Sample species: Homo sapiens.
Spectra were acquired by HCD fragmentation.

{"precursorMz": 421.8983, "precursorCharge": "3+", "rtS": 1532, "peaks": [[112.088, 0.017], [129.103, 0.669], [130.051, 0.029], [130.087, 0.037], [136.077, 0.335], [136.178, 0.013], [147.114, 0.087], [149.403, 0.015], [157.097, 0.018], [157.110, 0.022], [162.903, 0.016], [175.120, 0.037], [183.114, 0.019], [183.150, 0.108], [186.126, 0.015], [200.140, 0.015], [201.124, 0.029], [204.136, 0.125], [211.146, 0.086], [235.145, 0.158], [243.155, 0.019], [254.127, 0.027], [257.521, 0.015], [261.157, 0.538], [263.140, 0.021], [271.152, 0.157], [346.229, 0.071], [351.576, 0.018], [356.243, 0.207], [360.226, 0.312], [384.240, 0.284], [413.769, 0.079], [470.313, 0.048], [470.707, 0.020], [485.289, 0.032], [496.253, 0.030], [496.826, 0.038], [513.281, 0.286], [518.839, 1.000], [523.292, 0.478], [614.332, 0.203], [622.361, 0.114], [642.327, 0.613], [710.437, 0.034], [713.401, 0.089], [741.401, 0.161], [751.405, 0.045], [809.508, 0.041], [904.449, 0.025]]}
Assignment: RNIEEVYVGGK [99%]
Modified residues: none
Elemental formula: C55H90N16O18
Calculated monoisotopic mass: 1262.6619 Da
Mass error: +8.8 ppm
Matched intensity: 74%
Backbone bonds with an ion: 9 of 10
Protein: Guanine deaminase (GDA, Q9Y2T3)
Taxon: Homo sapiens
Observed mass: 1262.673 Da
Order not shown by the fragments: R1-N2
Marked peaks:
y1-18 129.10
b5 642.33
y3 261.16
y5 523.29
immonium Y 136.08
y4 360.23
b4 513.28
b3 384.24
a3 356.24
a5 614.33
b6 741.40
internal VY-28 235.15
b2 271.15
y2 204.14
y6 622.36
a6 713.40
y1 147.11
y7 751.41
y1-17 130.09
a4 485.29
b4-17 496.25
b2-17 254.13
b7 904.45
internal VY 263.14
a2 243.16
internal VG 157.10
immonium R-17 112.09
y2-18 186.13